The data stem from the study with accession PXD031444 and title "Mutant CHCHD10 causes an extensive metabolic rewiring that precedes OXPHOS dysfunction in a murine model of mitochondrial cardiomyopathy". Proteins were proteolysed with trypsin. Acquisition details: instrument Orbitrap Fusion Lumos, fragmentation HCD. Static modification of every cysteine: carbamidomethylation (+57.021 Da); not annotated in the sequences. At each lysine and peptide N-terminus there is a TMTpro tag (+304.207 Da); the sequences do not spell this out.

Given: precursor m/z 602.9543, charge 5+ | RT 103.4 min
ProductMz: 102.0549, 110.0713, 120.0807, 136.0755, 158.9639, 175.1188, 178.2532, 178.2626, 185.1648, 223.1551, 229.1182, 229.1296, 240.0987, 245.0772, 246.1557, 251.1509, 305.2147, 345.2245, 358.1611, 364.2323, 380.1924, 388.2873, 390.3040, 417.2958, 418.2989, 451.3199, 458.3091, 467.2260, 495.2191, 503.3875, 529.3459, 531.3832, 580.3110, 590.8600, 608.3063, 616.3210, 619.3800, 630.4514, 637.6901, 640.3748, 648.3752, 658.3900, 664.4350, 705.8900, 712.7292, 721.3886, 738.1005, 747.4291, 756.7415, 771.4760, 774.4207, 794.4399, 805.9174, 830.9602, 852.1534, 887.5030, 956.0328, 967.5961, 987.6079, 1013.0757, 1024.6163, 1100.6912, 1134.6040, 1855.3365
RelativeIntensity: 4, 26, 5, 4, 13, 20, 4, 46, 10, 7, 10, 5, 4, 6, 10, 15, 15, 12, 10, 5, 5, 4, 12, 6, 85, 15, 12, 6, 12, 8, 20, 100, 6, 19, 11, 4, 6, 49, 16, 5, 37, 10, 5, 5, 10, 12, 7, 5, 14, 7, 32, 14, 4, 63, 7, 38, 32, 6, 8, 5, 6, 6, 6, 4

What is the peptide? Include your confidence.
LIVLDEIHLLHDDRGPVLEALVAR, probability 0.99

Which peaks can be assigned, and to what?
102.0549: immonium E, 110.0713: immonium H, 175.1188: y_1, 223.1551: IH-CO internal, 229.1182: LD internal, 229.1296: y_2-NH3, 245.0772: DE internal, 246.1557: y_2, 251.1509: IH internal, 305.2147: cleaved tag, 345.2245: y_3, 358.1611: LDE internal, 364.2323: IHL internal, 380.1924: EIH internal, 390.3040: a_1, 418.2989: b_1, 458.3091: y_4, 495.2191: DEIH internal, 503.3875: a_2, 529.3459: y_5, 531.3832: b_2, 590.8600: y_11++, 619.3800: b_8++, 630.4514: b_3, 637.6901: y_17+++, 640.3748: y_6-H2O, 648.3752: y_12++, 658.3900: y_6, 705.8900: y_13++, 747.4291: b_17+++, 756.7415: y_20+++, 771.4760: y_7, 774.4207: y_14++, 794.4399: y_21+++, 830.9602: y_15++, 887.5030: y_16++, 956.0328: y_17++, 967.5961: y_9, 987.6079: b_6, 1024.6163: y_10, 1100.6912: b_7, 1134.6040: y_20++

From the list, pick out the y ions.
y1, y2, y3, y4, y5, y6, y7, y9, y10, y11, y12, y13, y14, y15, y16, y17, y20 and y21.

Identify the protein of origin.
U5 small nuclear ribonucleoprotein 200 kDa helicase (Snrnp200, Q6P4T2), residues 611 to 634.